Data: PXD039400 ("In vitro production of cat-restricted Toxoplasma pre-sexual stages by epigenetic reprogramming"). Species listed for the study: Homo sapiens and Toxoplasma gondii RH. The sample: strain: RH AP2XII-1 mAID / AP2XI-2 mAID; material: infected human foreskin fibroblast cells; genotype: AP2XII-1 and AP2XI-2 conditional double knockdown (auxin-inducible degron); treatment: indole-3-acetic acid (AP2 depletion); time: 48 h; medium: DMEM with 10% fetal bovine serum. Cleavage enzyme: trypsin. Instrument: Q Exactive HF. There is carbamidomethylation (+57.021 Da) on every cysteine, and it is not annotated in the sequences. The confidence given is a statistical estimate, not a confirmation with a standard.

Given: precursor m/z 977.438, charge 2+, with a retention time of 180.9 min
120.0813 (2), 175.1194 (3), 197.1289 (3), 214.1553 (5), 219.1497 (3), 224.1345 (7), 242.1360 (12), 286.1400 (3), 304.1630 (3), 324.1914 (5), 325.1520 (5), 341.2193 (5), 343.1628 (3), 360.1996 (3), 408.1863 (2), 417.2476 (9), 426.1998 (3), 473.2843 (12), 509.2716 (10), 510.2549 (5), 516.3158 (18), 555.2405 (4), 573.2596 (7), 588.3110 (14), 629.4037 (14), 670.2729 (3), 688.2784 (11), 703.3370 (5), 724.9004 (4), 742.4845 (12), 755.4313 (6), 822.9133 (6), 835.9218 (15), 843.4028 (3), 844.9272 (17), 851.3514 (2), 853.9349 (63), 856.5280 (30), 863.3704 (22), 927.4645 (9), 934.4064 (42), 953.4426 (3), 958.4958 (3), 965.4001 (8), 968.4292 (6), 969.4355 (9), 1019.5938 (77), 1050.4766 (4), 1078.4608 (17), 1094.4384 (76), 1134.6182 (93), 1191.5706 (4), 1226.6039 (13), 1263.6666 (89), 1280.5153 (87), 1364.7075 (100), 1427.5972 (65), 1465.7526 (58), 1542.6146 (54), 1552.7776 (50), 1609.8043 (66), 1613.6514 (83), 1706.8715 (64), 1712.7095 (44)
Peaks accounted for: 175.1194 (y1 +R); 360.1996 (y3 +QG); 473.2843 (y4 +I); 588.3110 (y5 +D); 703.3370 (y6 +D); 863.3704 (y7 +C); 934.4064 (y8 +A); 1094.4384 (y9 +C); 1280.5153 (y10 +W); 1427.5972 (y11 +F); 1542.6146 (y12 +D); 1613.6514 (y13 +A); 1712.7095 (y14 +V); 341.2193 (b3 +QLV); 324.1914 (b3-NH3); 509.2716 (b5-H2O); 510.2549 (b5-NH3); 843.4028 (b7-NH3); 214.1553 (a2); 968.4292 (parent-H2O++); 286.1400 (VAD internal); 120.0813 (imm(F))
Best match: QLVADFWCACDDIQGR 99%
Formula: C83H124N24O27S2 | Matched intensity: 38% | Source protein: Elongation factor 1-gamma, putative (BN1205_007630, B9Q2T3) | Residues: 370-385 | Species: Toxoplasma gondii | Measured neutral mass: 1952.861 Da